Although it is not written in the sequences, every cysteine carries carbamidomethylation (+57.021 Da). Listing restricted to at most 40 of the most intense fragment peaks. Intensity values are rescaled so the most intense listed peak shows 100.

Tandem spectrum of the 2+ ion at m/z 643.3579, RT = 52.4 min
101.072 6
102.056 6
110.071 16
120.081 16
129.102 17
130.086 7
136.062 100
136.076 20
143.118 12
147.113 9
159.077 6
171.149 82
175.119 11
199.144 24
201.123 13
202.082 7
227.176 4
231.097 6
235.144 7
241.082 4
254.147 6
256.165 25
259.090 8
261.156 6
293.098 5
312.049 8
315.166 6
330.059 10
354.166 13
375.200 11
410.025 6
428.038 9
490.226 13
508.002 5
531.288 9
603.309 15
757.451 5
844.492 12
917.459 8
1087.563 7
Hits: {"VVGLSNLLDNNK": "99%"}
Calculated mass: 1284.7038 Da | Backbone bonds with an ion: 7 of 11 | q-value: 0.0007 | Order taken from the database: L4-L7
Assignments: 129.102: y1-18 | 130.086: y1-17 | 147.113: y1 | 171.149: a2 | 199.144: b2 | 256.165: b3 | 261.156: y2 | 315.166: LSN internal | 375.200: y3 | 490.226: y4 | 603.309: y5 | 1087.563: y10

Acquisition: Digestion of the proteins employed trypsin.